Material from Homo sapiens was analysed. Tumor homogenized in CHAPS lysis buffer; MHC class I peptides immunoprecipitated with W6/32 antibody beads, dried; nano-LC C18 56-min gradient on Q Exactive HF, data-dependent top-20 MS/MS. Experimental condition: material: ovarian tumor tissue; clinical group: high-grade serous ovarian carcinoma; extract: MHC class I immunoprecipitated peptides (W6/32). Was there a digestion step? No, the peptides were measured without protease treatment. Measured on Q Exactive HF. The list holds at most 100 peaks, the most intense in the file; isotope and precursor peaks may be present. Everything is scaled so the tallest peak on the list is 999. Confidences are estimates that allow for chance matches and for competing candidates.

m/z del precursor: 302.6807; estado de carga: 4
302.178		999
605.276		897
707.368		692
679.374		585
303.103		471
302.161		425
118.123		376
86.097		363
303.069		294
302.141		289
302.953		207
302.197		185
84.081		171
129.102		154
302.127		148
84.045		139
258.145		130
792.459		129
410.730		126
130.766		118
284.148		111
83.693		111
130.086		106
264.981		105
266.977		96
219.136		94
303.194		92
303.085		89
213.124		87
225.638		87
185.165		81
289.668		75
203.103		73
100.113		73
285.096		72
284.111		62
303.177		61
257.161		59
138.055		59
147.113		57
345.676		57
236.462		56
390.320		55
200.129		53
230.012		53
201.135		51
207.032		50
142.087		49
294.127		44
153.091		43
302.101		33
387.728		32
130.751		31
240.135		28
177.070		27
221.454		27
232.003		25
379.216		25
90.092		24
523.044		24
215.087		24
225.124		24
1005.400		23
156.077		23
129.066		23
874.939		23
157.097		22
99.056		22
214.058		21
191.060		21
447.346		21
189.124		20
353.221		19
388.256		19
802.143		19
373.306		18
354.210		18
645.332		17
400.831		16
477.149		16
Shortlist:
1) RRHQELLQK	0.99
Modified residues: none | Mass error: -0.7 ppm | Intensity explained: 30% | Backbone bonds with an ion: 5 of 8 | Organism: Homo sapiens | Residues whose order the peaks leave open: R1-H3, L7-Q8
Peak assignments: [(84.045, "imm. E-H2O"), (84.081, "imm. K-NH3"), (86.097, "imm. L/I"), (129.102, "y1-H2O"), (130.086, "y1-NH3"), (147.113, "y1"), (225.638, "b3++"), (236.462, "b5+++"), (257.161, "y2-H2O"), (258.145, "y2-NH3"), (289.668, "b4++"), (345.676, "b5-NH3++"), (388.256, "y3"), (410.730, "b6++"), (679.374, "a5"), (707.368, "b5")]